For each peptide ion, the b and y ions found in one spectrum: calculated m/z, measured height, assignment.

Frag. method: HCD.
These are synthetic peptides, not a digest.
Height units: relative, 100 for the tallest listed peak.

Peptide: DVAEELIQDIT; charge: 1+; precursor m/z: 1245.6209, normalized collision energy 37
120.066 2 y1
215.103 79 b2
233.150 1 y2
286.140 82 b3
415.182 82 b4
544.225 100 b5
657.309 38 b6
770.393 3 b7

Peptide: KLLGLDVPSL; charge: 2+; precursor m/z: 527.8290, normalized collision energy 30
132.102 14 y1
219.134 9 y2
242.186 2 b2
316.187 91 y3
320.705 1 b6(2+)
355.270 6 b3
370.239 1 b7(2+)
412.292 2 b4
415.255 3 y4
418.766 1 b8(2+)
462.282 1 b9(2+)
525.376 12 b5
530.282 1 y5
640.403 20 b6
700.388 1 y7
739.471 100 b7
813.472 1 y8
836.524 1 b8
923.556 17 b9

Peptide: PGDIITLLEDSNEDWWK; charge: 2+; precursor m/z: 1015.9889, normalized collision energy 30
147.113 6 y1
155.081 5 b2
270.108 100 b3
333.192 21 y2
383.193 98 b4
496.277 31 b5
519.271 22 y3
597.324 18 b6
634.298 14 y4
710.408 15 b7
763.341 4 y5
823.492 6 b8
877.384 5 y6
952.535 3 b9
964.416 18 y7
1079.443 19 y8
1208.485 26 y9
1321.570 36 y10
1434.654 16 y11
1512.706 4 b14
1535.701 27 y12
1648.785 7 y13

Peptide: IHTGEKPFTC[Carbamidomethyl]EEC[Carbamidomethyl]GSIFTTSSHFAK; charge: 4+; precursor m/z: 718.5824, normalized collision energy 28
147.113 16 y1
218.150 12 y2
226.119 12 y6(3+)
251.150 89 b2
352.198 14 b3
365.218 17 y3
389.198 17 y7(2+)
439.722 26 y8(2+)
502.277 15 y4
513.256 47 y9(2+)
538.262 6 b5
569.798 6 y10(2+)
589.309 17 y5
613.314 13 y11(2+)
650.803 8 b11(2+)
666.357 6 b6
676.341 50 y6
715.324 42 b12(2+)
777.389 78 y7
795.340 13 b13(2+)
823.851 29 b14(2+)
867.367 78 b15(2+)
874.393 34 y23(3+)
878.437 100 y8
923.909 23 b16(2+)
1025.505 82 y9
1103.483 10 y19(2+)

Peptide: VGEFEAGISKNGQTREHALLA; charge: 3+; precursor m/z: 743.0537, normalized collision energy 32
157.097 79 b2
203.139 64 y2
286.140 100 b3
433.208 10 b4
669.368 14 y12(2+)
712.884 22 y13(2+)
787.900 16 b15(2+)
797.937 52 y15(2+)
833.455 68 y16(2+)
897.977 68 y17(2+)
920.950 28 b17(2+)
956.469 99 b18(2+)
971.511 49 y18(2+)
1013.011 50 b19(2+)
1036.032 16 y19(2+)
1064.543 59 y20(2+)
1095.591 14 y10
1209.633 31 y11
1424.760 12 y13

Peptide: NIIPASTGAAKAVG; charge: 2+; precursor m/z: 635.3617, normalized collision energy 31
175.108 1 y2
228.134 100 b2
341.218 36 b3
374.240 4 y4
381.211 1 y9(2+)
438.271 1 b4
445.277 2 y5
465.256 33 y11(2+)
516.314 1 y6
521.798 11 y12(2+)
573.336 4 y7
597.846 1 b13(2+)
674.383 4 y8
761.415 7 y9
832.452 3 y10
929.505 90 y11
1042.589 10 y12
1095.616 1 b12

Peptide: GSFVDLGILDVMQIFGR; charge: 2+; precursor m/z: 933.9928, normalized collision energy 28
175.119 4 y1
232.140 19 y2
292.129 17 b3
379.209 22 y3
391.198 8 b4
492.293 9 y4
506.225 14 b5
619.309 15 b6
620.352 14 y5
676.330 18 b7
751.392 23 y6
789.414 21 b8
850.460 25 y7
902.498 4 b9
905.482 5 y16(2+)
965.487 59 y8
1078.571 100 y9
1191.655 26 y10
1248.677 96 y11
1361.761 25 y12
1476.788 29 y13

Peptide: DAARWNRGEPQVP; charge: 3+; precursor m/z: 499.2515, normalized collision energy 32
116.071 75 y1
187.071 2 b2
215.139 5 y2
258.108 1 b3
414.210 1 b4
435.720 2 b7(2+)
528.752 22 b9(2+)
577.279 7 b10(2+)
619.823 4 y10(2+)
641.308 100 b11(2+)
690.842 22 b12(2+)
714.332 1 b6
1281.608 1 b11

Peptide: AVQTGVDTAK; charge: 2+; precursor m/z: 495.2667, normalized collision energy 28
147.113 79 y1
171.113 61 b2
218.150 14 y2
299.171 19 b3
319.198 17 y3
400.219 10 b4
410.214 26 y8(2+)
434.225 49 y4
590.314 73 y6
691.362 100 y7
819.421 94 y8

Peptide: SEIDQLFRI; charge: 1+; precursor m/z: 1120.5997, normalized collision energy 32
217.082 5 b2
330.166 8 b3
435.271 3 y3
445.193 6 b4
548.355 3 y4
573.251 12 b5
676.414 100 y5
686.336 9 b6
791.441 8 y6
904.525 23 y7
989.505 18 b8

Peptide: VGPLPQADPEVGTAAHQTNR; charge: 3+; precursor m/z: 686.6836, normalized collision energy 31
157.097 2 b2
175.119 3 y1
254.150 28 b3
289.162 1 y2
328.167 3 y5(2+)
363.686 1 y6(2+)
367.234 10 b4
390.210 3 y3
449.728 1 y8(2+)
464.287 2 b5
478.239 2 y9(2+)
518.268 5 y4
527.773 3 y10(2+)
640.821 25 y12(2+)
655.327 9 y5
698.334 7 y13(2+)
726.364 6 y6
733.853 13 y14(2+)
778.409 2 b8
797.401 5 y7
797.882 6 y15(2+)
846.408 100 y16(2+)
898.449 3 y8
902.950 4 y17(2+)
955.470 12 y9
979.988 1 y19(2+)
1004.505 2 b10
1054.539 4 y10
1183.581 1 y11
1280.634 20 y12
1395.661 3 y13
1466.698 3 y14